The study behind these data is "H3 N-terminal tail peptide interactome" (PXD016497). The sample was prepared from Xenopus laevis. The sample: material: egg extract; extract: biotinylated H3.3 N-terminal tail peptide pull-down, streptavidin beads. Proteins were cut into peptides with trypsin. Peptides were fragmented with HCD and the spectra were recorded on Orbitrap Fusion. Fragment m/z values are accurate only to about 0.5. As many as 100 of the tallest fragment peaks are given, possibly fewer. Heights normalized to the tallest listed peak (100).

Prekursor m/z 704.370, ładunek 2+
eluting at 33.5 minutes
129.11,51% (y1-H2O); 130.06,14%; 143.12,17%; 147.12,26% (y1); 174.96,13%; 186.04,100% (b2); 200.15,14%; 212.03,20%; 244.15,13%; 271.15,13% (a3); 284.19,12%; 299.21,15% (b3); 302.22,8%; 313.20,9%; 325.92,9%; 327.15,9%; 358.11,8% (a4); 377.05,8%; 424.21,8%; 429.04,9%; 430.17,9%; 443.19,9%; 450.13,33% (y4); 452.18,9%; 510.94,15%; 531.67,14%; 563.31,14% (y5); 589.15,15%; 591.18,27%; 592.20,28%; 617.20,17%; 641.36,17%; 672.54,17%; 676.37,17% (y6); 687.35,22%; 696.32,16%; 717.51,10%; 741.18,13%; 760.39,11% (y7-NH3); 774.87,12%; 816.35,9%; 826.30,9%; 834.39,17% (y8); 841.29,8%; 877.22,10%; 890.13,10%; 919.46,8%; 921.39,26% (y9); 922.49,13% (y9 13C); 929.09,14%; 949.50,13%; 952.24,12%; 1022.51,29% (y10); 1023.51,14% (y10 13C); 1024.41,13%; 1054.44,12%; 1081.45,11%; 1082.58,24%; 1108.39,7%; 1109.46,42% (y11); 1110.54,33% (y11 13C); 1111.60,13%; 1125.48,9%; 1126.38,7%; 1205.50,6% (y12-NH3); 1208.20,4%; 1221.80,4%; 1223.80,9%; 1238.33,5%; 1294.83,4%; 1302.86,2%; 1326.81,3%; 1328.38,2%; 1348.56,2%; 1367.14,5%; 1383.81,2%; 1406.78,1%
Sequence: ANISTSGTLLSESK
Assignment confidence: 0.99
Explained intensity: 42%
Protein: Centrosomal protein 192kDa L homeolog isoform X1 (cep192.L, A0A8J1KYQ7)
Location: 1016-1029
Species: Xenopus laevis